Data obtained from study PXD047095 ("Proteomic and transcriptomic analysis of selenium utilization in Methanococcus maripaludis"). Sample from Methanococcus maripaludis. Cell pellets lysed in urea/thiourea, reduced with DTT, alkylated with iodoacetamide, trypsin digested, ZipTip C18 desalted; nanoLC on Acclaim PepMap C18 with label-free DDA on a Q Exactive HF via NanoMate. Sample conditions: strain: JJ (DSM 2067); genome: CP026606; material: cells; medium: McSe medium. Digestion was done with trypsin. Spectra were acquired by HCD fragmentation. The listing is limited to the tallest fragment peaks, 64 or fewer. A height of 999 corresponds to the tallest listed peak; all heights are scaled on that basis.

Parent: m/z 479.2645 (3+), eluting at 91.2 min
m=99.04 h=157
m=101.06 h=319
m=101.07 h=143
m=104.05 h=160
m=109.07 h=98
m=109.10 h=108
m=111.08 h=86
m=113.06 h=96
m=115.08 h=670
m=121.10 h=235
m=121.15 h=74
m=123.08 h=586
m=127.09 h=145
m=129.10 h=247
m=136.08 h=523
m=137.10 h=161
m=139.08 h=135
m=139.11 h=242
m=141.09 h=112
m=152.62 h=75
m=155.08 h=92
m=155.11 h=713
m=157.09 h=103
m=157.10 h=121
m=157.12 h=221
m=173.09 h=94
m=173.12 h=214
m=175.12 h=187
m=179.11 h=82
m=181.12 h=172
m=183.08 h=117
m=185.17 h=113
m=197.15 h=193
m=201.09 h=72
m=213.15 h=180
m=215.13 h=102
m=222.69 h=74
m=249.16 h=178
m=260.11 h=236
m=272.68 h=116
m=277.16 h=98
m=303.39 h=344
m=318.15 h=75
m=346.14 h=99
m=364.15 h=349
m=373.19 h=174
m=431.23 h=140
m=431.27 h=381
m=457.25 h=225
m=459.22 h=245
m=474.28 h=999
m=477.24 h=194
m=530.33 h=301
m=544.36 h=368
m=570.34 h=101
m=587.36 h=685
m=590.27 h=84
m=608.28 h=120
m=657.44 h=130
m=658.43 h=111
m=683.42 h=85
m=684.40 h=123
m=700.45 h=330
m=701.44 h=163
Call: EAYIMQILGK[+43.0058]AR 90%
Modifications: carbamylation on K10 | Chemical formula: C63H106N18O18S | Monoisotopic mass: 1434.7653 Da | Explained intensity: 36% | Backbone bonds with an ion: 8 of 11
Fragment annotation:
101.07	immonium Q
104.05	immonium M
136.08	immonium Y
173.09	a2
175.12	y1
183.08	b2-H2O
201.09	b2
346.14	b3-H2O
364.15	b3
373.19	internal-IMQ
457.25	y4-NH3
459.22	b4-H2O
474.28	y4
477.24	b4
570.34	y5-NH3
587.36	y5
590.27	b5-H2O
608.28	b5
683.42	y6-NH3
700.45	y6